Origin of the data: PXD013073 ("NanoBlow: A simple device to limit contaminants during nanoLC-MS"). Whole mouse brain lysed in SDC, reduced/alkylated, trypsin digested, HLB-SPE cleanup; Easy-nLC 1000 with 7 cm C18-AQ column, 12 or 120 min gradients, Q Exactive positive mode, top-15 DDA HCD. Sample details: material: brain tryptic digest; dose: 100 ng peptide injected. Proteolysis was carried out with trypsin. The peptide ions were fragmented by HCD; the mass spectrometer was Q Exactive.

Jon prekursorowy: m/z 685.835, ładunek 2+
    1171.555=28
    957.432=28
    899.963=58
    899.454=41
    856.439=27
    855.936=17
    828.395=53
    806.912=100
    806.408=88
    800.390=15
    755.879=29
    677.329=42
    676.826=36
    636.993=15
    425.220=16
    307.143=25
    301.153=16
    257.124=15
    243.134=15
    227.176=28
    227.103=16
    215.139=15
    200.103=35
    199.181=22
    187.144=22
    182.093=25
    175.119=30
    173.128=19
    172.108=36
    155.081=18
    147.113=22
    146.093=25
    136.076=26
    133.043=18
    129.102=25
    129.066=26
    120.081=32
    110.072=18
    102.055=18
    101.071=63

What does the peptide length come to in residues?
12 residues long.

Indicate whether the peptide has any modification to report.
Yes. Reportable: carbamidomethylation on C11.

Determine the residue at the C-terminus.
Lysine (K)

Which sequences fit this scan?
QATLESSSFLC[+57.0215]K
Probability: 99%
Other candidates: -

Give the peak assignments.
ion	m/z
a1	101.071
y7	828.395
prec-H2O^2 isotope	677.329
prec-H2O^2	676.826
a2	172.108
b2	200.103
immonium F	120.081
y8	957.432
y10	1171.555
y1-H2O	129.102
b2-H2O	182.093
y2	307.143
y1	147.113
immonium C(cam)	133.043
immonium E	102.055
b3	301.153

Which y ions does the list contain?
y1, y2, y7, y8 and y10.

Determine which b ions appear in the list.
b2 and b3.

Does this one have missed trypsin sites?
Count: 0.

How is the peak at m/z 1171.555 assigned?
m/z 1171.555 = y10; the last 10 residues (TLESSSFLCK), charge 1+.